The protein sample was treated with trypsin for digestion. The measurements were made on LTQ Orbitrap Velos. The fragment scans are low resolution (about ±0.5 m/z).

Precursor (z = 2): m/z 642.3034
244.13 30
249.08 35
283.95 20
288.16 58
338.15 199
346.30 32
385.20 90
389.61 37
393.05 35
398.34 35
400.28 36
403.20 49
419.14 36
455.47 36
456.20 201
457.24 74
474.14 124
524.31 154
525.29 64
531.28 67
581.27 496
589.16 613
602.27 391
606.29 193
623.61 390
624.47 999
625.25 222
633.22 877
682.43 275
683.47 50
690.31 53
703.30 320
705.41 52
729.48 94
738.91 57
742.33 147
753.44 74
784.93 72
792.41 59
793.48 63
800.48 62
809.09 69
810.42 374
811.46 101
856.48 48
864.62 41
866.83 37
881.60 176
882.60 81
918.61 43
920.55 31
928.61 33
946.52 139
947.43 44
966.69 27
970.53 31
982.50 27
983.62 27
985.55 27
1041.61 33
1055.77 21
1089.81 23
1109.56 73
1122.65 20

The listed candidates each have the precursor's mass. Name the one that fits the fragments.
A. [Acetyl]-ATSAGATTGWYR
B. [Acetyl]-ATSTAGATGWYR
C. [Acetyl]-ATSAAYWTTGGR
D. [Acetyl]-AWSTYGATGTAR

Answer: B

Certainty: 99%
Fragment matches: y2 +YR 338.15 | y3 +W 524.31 | y4 +G 581.27 | y5 +T 682.43 | y6 +A 753.44 | y7 +G 810.42 | y8 +A 881.60 | y9 +T 982.50 | b4 403.20 | b5 +A 474.14 | b6 +G 531.28 | b7 +A 602.27 | b8 +T 703.30 | b10 +GW 946.52 | b11 +Y 1109.56 | y7-H2O 792.41 | y7-NH3 793.48 | b3-H2O 283.95 | b4-H2O 385.20 | b5-H2O 456.20 | b9-H2O 742.33 | precursor-H2O++ 633.22 | b5-H2O iso1 457.24 | y3 iso1 525.29 | y5 iso1 683.47 | y7 iso1 811.46 | y8 iso1 882.60 | b10 iso1 947.43